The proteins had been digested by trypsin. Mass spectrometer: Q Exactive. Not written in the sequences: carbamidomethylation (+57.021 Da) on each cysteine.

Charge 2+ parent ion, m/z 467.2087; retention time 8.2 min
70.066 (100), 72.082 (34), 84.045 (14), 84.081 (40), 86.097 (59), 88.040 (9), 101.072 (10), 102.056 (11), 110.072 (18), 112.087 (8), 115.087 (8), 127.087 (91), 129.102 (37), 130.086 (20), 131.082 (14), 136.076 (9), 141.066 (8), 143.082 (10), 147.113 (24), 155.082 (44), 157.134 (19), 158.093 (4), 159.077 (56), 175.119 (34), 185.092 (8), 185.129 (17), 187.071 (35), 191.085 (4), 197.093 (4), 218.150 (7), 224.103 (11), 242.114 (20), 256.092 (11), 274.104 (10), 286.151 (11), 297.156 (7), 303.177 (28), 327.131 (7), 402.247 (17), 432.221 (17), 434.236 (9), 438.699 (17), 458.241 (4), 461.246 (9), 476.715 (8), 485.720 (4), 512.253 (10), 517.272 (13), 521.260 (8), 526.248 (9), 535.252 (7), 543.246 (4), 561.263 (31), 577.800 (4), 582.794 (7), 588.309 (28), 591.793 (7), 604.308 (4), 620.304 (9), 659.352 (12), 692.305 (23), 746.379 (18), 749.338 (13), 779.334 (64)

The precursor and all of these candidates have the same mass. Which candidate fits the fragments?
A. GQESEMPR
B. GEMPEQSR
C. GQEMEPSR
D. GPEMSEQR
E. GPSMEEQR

The peptide is GPSMEEQR (E). Counting the matched b and y ions gives 2 for A, 3 for B, 2 for C, 6 for D and 9 for E.

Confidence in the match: 0.99
Peaks accounted for: {"imm. P": 70.066, "imm. E-H2O": 84.045, "imm. Q": 101.072, "imm. E": 102.056, "imm. R-NH3": 112.087, "a2": 127.087, "b2": 155.082, "y1-NH3": 158.093, "y1": 175.119, "PS internal": 185.092, "b3-H2O": 224.103, "b3": 242.114, "y2-NH3": 286.151, "y2": 303.177, "y3": 432.221, "y7++": 438.699, "y4": 561.263, "y5": 692.305, "y6": 779.334}